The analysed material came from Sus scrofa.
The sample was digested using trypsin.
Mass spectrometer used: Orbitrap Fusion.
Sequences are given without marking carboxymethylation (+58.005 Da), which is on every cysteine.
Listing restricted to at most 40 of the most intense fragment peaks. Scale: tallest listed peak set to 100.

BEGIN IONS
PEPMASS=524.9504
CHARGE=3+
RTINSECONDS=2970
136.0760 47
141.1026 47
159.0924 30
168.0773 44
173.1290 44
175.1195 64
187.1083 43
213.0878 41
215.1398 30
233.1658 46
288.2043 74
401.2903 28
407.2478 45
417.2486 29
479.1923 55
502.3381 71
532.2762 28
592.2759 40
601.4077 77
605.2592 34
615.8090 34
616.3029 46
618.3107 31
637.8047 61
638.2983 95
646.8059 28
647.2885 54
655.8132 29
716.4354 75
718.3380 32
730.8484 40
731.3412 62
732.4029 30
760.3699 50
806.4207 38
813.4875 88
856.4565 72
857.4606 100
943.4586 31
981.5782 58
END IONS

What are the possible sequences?
IPDHEPAPDVTILR [99%]

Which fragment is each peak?
813.49,y7
601.41,y5
716.44,y6
288.20,y2
502.34,y4
175.12,y1
981.58,y9
479.19,int PDHE
760.37,b7
407.25,y7^2
592.28,b5
401.29,y3

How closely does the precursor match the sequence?
The calculated m/z equals 524.9509; accordingly, the error equals -0.9 ppm.